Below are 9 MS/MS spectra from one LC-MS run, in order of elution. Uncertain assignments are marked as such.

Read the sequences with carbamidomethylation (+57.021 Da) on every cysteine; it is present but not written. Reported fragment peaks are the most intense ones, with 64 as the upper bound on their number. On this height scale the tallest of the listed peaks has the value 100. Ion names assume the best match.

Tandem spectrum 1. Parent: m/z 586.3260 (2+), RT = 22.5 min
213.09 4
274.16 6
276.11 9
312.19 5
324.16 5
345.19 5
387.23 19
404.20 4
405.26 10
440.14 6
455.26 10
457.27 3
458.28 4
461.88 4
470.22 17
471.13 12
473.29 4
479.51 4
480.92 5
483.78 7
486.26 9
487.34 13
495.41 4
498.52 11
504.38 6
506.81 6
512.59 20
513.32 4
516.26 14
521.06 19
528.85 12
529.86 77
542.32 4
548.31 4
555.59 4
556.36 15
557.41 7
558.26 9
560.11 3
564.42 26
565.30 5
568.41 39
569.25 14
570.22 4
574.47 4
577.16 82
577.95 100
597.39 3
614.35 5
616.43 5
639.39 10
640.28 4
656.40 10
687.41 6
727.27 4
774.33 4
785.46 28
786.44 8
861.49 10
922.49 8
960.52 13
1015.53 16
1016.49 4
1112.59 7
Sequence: unknown

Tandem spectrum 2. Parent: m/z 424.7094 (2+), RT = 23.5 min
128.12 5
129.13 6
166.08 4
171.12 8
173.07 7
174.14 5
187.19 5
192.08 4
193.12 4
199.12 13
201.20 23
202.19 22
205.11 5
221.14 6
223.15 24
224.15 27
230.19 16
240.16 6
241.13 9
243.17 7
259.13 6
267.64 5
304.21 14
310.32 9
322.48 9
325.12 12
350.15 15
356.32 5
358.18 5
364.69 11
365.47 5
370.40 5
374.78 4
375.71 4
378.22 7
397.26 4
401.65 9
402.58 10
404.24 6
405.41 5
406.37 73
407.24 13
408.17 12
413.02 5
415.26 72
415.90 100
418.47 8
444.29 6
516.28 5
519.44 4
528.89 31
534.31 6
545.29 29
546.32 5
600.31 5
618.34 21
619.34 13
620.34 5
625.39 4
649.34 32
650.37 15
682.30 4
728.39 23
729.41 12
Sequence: not identified

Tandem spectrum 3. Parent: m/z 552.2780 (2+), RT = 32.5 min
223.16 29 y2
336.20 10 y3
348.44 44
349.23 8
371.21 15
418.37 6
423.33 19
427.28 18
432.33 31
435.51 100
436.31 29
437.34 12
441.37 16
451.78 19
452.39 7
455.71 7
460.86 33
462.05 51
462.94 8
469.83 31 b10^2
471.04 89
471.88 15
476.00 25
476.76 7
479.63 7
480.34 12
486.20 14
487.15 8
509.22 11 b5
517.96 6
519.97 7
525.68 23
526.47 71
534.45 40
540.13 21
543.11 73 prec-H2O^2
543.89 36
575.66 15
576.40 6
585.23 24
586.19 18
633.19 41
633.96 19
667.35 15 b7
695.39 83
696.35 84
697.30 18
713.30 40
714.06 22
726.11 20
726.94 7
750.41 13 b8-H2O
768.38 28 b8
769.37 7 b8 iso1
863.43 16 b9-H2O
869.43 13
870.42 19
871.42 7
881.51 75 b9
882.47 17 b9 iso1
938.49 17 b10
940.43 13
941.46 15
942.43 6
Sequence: VGHSQGTTIGF, probability 90%
Share of listed intensity explained: 21% | Bonds covered: 5 of 10 | Order not shown by the fragments: V1-Q5, G6-T7

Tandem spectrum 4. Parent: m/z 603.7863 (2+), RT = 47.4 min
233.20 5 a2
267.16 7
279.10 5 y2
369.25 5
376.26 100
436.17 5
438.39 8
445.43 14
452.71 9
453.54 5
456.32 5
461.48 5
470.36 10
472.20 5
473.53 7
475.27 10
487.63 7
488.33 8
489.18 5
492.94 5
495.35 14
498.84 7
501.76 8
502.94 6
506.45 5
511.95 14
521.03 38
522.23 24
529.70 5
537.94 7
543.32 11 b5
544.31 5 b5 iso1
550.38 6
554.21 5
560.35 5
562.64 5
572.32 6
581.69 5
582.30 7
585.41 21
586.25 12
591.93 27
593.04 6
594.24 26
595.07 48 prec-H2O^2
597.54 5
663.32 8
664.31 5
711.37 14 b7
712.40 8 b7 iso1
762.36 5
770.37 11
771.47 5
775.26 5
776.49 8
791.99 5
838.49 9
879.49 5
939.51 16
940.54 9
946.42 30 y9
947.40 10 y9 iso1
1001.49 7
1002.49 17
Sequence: M[+15.9949]LGPQAPGCIF, probability 30% or NIVGGEDGEGIF, probability 10% or something else, probability 60%

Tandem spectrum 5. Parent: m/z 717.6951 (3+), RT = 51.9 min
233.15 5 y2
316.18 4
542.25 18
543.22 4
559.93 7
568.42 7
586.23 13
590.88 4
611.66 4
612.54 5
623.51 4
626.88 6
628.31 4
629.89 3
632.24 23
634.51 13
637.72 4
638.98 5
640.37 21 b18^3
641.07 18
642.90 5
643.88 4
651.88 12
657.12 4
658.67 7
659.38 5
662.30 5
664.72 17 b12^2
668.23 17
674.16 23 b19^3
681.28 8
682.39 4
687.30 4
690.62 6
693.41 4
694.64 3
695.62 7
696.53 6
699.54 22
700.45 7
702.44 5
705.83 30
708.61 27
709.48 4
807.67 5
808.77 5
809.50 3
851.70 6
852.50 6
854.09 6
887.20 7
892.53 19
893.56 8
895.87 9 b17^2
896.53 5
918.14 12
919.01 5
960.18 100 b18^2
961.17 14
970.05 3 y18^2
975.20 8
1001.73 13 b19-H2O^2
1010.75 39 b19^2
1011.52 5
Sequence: VLPKEGQMESVEAAM[+15.9949]SSKTL, probability 85% or VLPKEGQM[+15.9949]ESVEAAMSSKTL, probability 10%
Share of listed intensity explained: 34% | Bonds covered: 5 of 19 | Order not shown by the fragments: V1-L2, P3-E12, A13-S17

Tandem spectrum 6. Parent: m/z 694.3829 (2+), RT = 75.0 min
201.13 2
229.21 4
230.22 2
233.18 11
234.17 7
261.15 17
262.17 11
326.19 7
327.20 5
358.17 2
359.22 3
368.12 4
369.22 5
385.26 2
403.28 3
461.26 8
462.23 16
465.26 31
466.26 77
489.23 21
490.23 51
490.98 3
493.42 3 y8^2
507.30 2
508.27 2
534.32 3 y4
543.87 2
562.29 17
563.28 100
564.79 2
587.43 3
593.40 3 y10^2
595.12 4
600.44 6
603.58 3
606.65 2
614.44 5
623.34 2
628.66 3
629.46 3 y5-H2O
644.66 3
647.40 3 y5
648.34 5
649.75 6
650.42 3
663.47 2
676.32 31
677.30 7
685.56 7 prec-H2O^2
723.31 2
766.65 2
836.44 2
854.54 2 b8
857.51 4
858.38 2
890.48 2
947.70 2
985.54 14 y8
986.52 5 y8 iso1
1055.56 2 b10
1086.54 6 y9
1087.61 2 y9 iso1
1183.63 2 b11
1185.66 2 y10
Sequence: TTVTPQIINSKW, probability 90%
Share of listed intensity explained: 10% | Bonds covered: 7 of 11 | Order not shown by the fragments: P5-I7, N9-S10

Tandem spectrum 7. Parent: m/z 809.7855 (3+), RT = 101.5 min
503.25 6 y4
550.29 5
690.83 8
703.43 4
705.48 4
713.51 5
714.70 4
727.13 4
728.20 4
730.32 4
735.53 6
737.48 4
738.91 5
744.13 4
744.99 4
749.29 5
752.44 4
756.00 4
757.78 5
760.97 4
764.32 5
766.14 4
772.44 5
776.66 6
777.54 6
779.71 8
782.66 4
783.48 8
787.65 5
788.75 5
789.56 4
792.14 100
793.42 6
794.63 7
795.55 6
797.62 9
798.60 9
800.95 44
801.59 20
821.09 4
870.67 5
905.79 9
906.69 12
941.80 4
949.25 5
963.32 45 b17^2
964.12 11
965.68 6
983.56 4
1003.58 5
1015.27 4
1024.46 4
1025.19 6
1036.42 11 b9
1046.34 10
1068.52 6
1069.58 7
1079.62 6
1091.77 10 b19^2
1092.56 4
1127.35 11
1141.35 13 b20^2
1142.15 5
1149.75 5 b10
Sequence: IREVPLNTIIFMGRVANPCVK, probability 99%
Share of listed intensity explained: 16% | Bonds covered: 5 of 20 | Order not shown by the fragments: I1-I9, F11-N17, P18-C19

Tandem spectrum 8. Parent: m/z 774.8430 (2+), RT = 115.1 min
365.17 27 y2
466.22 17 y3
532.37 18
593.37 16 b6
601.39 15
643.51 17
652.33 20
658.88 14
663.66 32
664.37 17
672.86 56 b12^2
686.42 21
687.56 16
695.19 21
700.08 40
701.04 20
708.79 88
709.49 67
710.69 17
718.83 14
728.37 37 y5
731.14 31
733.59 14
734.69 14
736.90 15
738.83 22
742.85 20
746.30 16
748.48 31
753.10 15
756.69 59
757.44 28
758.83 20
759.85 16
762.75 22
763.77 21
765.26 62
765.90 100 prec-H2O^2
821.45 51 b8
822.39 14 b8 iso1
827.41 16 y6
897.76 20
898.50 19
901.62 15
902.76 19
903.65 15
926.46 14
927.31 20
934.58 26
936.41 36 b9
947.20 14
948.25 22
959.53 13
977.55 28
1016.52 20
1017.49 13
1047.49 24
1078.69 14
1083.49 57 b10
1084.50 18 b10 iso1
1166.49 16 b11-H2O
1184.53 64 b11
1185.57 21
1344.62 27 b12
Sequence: LHLGGDEVDFTCW, probability 99%
Share of listed intensity explained: 32% | Bonds covered: 7 of 12 | Order not shown by the fragments: L1-D6

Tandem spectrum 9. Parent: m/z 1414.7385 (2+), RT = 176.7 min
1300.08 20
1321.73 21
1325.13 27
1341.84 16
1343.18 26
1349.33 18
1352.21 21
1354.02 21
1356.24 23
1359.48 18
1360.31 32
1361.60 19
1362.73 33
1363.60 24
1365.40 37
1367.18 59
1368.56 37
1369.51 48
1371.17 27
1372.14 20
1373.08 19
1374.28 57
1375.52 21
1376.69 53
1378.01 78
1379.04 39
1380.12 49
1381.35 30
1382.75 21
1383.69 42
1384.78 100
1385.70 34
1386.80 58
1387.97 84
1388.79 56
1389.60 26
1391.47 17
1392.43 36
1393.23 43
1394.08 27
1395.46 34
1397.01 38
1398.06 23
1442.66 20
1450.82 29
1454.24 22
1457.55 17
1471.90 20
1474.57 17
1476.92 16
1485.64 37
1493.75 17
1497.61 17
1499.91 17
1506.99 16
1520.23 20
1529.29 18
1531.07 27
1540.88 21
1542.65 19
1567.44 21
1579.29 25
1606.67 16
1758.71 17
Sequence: no reliable match

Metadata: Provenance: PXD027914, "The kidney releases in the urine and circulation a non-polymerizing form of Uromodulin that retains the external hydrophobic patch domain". The specimen is from Homo sapiens. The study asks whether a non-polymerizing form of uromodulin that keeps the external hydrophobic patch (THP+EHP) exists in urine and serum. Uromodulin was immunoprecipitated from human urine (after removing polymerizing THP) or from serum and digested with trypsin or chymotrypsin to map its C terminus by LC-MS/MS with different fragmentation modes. Immunoprecipitation with anti-THP+EHP antibody; urea denaturation, TCEP reduction, chloroacetamide alkylation, PNGase F deglycosylation, trypsin/LysC or chymotrypsin digestion, C18 cleanup; Orbitrap Fusion Lumos (CID or EThcD) or Exploris 480 with FAIMS. The sample: method: Orbitrap Fusion Lumos, chymotrypsin digest, CID. The proteins had been digested by chymotrypsin. Peptide fragmentation: CID. Fragment m/z values are accurate only to about 0.5.